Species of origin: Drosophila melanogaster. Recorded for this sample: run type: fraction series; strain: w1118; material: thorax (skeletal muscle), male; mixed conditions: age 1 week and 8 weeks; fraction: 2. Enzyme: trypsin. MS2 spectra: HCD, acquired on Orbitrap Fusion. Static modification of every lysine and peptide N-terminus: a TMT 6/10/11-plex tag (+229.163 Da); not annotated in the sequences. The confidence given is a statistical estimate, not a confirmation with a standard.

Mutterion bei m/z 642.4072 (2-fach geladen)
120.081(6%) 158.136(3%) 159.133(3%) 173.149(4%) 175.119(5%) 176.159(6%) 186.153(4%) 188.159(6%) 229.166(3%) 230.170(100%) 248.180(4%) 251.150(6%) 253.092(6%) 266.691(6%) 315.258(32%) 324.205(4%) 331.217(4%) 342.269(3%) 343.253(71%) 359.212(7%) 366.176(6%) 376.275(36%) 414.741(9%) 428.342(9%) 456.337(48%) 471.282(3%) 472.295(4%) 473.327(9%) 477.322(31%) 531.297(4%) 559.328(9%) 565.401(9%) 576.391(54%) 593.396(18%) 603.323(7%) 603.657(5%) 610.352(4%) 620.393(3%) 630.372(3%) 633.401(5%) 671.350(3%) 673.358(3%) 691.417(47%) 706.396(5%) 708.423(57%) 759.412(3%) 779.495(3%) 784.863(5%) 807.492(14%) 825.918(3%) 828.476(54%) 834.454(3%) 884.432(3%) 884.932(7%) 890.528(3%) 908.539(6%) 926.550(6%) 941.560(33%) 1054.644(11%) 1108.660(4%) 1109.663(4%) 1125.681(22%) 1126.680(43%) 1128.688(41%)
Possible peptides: {"LLHDVTK": 0.99}
Mods: only the fixed ones
Calculated mass: 1282.8015 Da
Mass error: -1.3 ppm
Matched intensity: 70%
Backbone bonds with an ion: 6 of 6
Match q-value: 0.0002
Taxon: Drosophila melanogaster
Neutral mass: 1282.800 Da
Ion assignments: 376.28 y1, 477.32 y2, 576.39 y3, 691.42 y4, 828.48 y5, 414.74 y5++, 941.56 y6, 471.28 y6++, 343.25 b1, 456.34 b2, 593.40 b3, 708.42 b4, 807.49 b5, 908.54 b6, 890.53 b6-H2O, 315.26 a1, 428.34 a2, 565.40 a3, 779.50 a5, 633.40 parent-H2O++, 251.15 internal-LH, 253.09 internal-HD, 366.18 internal-LHD, 230.17 cleaved tag